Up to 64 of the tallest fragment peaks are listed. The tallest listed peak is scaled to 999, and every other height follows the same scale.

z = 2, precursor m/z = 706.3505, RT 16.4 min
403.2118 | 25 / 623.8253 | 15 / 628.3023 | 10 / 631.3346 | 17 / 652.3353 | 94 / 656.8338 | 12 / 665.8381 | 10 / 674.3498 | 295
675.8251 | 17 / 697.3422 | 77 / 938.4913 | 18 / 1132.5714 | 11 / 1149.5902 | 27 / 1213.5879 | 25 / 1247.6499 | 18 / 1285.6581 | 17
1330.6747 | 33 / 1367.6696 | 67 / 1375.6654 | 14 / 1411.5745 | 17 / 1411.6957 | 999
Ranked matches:
* TPGHM[Oxidation]EAIRPMR (prob. 60%)
Observed mass: 1410.686 Da
Peak assignments: 403.21 y3, 1213.59 y10, 1149.59 y10-CH4SO, 674.35 precursor-CH4SO++, 697.34 precursor-H2O++, 1411.70 precursor

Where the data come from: Derived from Caulobacter vibrioides NA1000. Conditions of this sample: strain: NA1000; material: whole cells. Protease: trypsin. Instrument used: timsTOF Pro.